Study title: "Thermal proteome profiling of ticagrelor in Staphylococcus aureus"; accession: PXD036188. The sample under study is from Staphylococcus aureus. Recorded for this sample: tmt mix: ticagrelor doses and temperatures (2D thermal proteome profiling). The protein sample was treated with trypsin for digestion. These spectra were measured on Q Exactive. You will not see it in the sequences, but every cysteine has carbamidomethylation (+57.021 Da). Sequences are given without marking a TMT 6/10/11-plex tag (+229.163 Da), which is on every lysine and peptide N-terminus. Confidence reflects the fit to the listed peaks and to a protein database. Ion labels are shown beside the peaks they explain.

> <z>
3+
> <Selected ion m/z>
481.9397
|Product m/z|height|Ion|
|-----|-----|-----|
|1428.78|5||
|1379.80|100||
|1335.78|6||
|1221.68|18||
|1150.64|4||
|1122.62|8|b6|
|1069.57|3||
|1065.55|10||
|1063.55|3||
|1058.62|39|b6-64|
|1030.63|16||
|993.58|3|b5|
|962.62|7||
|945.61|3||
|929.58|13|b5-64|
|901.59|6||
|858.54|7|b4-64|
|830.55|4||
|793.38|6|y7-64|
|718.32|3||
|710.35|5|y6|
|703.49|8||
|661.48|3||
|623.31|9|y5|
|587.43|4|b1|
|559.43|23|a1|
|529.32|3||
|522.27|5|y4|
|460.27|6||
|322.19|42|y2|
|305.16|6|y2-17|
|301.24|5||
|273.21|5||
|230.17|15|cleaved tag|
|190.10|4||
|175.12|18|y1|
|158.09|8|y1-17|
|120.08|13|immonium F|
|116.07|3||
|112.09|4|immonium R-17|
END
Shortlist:
1) KM[+15.9949]STAEFR - 99%
Modifications: oxidation on M2; Monoisotopic mass: 1442.7957 Da; Mass error: +1.1 ppm; Cleavages seen: 7 of 7; Residues the ladder does not order: none